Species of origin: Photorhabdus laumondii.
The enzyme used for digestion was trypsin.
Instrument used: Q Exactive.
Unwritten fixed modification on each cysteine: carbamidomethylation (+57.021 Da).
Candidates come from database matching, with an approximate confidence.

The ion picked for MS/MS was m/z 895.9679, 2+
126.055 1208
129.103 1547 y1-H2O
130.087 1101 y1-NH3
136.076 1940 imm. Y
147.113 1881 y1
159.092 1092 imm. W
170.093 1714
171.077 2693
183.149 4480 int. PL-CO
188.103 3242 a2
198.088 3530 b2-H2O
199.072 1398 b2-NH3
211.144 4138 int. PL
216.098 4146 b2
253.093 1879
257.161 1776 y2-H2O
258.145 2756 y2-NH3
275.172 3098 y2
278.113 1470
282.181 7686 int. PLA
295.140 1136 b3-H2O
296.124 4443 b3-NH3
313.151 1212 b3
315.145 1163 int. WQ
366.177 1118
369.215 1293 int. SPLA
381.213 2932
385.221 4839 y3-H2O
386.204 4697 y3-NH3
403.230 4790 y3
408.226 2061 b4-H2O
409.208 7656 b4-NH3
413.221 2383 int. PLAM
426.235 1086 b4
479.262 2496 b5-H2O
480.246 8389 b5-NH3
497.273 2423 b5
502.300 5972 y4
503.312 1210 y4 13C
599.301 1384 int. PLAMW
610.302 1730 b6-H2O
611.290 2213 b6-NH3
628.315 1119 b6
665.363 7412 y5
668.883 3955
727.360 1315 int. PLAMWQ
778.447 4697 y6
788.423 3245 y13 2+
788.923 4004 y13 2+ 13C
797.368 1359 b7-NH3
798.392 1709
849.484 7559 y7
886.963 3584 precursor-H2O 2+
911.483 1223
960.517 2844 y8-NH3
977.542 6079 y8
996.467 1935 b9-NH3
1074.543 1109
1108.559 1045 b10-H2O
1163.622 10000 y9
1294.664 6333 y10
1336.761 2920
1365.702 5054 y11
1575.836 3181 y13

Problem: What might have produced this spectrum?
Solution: QSPLAMWQALYVQQK, very strong